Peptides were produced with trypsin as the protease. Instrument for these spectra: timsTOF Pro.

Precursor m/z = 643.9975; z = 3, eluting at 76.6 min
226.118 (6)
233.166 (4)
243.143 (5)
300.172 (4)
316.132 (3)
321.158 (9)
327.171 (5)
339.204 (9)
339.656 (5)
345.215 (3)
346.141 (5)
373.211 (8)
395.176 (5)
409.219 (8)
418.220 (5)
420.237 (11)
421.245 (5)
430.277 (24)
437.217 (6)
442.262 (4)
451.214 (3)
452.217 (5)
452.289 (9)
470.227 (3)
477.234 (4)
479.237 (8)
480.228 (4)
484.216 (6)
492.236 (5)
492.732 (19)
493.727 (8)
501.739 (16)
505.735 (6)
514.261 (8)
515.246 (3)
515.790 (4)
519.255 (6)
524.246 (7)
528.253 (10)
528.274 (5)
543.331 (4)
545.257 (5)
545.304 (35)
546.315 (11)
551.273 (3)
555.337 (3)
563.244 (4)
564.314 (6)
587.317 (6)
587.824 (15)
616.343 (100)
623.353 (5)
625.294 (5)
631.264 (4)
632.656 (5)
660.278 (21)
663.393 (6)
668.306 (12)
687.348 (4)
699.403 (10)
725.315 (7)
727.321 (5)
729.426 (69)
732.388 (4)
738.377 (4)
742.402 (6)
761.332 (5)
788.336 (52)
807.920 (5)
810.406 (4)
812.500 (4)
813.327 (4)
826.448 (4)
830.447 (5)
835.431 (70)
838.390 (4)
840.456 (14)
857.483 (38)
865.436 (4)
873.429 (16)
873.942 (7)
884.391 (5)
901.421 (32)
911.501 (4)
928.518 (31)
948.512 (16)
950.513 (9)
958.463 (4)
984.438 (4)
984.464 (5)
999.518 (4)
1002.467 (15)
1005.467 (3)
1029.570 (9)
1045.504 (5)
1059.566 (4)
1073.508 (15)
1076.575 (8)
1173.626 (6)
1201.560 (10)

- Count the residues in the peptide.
  17 residues.

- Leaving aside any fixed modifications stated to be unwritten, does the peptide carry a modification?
  Yes. Mods: propionamide on C1.

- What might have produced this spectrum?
  * C(+71.04)DRVDQLTAQLADLAAR - very high, 99%

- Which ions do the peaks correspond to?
  y_4 430.277 | y_5 545.304 | y_6 616.343 | y_7 729.426 | y_8 857.483 | y_9 928.518 | y_10 1029.570 | b_5 660.278 | b_6 788.336 | b_7 901.421 | b_7^2 451.214 | b_8 1002.467 | b_8^2 501.739 | b_9 1073.508 | b_10 1201.560 | y_5-NH3 528.274 | y_8-NH3 840.456 | y_8-H2O^2 420.237 | y_9-NH3 911.501 | b_7-NH3 884.391 | b_8-H2O 984.464 | b_8-H2O^2 492.732 | b_9-H2O^2 528.253 | a_7 873.429 | a_9 1045.504

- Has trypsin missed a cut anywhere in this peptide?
  The chain stayed uncut after R3, which makes 1.

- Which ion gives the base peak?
  m/z 616.343 is y_6: the last 6 residues (ADLAAR), charge 1+.

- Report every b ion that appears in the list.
  b5, b6, b7, b8, b9 and b10.